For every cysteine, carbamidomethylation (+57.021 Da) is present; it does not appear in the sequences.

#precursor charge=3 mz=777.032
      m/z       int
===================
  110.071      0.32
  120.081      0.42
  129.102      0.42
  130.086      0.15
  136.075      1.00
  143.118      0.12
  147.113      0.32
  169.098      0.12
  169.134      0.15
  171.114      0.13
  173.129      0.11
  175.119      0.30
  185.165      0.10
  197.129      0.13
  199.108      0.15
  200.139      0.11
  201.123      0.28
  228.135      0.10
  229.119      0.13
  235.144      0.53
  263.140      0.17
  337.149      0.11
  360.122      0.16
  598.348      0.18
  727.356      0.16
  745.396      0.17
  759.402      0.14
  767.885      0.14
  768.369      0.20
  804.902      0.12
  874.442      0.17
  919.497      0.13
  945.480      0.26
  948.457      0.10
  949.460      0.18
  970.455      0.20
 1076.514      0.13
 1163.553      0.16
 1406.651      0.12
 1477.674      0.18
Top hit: YVETM[Oxidation]LVADQSMAEFHGSGLK
Probability correct: 0.90
Other possibilities: nothing close
Formula: C101H157N25O34S2 | Share of listed intensity explained: 62% | Cleavages seen: 9 of 20 | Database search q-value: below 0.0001 | Source protein: A disintegrin and metalloproteinase with thrombospondin motifs 1 (ADAMTS1, Q9UHI8) | Observed mass: 2328.074 Da | Residues whose order the peaks leave open: Y1-V2, E3-V7, D9-Q10, F15-L20
Labelled peaks: 136.075: immonium Y, 235.144: a2, 129.102: y1-H2O, 120.081: immonium F, 110.071: immonium H, 147.113: y1, 201.123: int VE-CO, 945.480: y9, 1477.674: y14, 263.140: b2, 874.442: y8, 745.396: y7, 1163.553: y11, 130.086: y1-NH3, 229.119: int VE, 171.114: int VA, 1076.514: y10, 143.118: int VA-CO, 1406.651: y13

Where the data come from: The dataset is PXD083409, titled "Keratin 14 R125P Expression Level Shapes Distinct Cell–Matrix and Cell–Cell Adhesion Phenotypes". Sample origin: Homo sapiens. The sample: material: integrin adhesion complexes from keratinocytes; time: 72 h culture; extract: DTBP-crosslinked integrin adhesion complex isolation, in-gel trypsin digestion. enzyme=trypsin. Instrument used: Q Exactive HF.